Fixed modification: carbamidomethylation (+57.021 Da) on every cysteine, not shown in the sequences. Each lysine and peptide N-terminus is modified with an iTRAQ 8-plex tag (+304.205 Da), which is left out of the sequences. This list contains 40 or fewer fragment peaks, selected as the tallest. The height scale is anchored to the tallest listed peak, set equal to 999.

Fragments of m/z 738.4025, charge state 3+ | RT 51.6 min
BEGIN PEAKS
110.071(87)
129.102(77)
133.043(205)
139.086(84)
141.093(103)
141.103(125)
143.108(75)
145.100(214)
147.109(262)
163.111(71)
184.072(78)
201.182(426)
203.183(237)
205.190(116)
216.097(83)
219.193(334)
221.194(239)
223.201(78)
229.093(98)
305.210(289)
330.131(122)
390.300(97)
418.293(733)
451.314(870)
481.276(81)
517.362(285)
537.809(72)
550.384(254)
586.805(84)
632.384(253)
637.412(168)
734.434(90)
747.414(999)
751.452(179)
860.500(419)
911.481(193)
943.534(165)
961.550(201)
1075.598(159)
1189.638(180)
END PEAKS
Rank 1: IVDDLTNNLCNSVK - secure, 99%
Mods: only the fixed ones
Matched intensity: 67%
Cleavages seen: 13 of 13
Precursor neutral mass: 2212.186 Da
Identified fragments:
BEGIN PEAKS
110.071(87) ?
129.102(77) ?
133.043(205) Imm-C(cam)
139.086(84) ?
141.093(103) ?
141.103(125) ?
143.108(75) ?
145.100(214) ?
147.109(262) ?
163.111(71) ?
184.072(78) ?
201.182(426) ?
203.183(237) ?
205.190(116) ?
216.097(83) internal TN
219.193(334) ?
221.194(239) ?
223.201(78) ?
229.093(98) internal NN
305.210(289) cleaved tag
330.131(122) ?
390.300(97) a1
418.293(733) b1
451.314(870) y1
481.276(81) ?
517.362(285) b2
537.809(72) ?
550.384(254) y2
586.805(84) ?
632.384(253) b3
637.412(168) y3
734.434(90) y4-NH3
747.414(999) b4
751.452(179) y4
860.500(419) b5
911.481(193) y5
943.534(165) b6-H2O
961.550(201) b6
1075.598(159) b7
1189.638(180) b8
END PEAKS

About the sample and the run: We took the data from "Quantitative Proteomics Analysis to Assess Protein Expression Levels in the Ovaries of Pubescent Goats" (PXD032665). The sample analysed here came from Capra hircus. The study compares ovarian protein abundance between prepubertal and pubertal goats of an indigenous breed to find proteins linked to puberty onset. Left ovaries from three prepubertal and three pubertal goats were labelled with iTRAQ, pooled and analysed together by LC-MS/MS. Sample conditions: strain: Anhui white goat; material: ovary; itraq mix: prepubertal and pubertal ovaries. Proteins were subjected to digestion with trypsin. Instrument for these spectra: Q Exactive HF.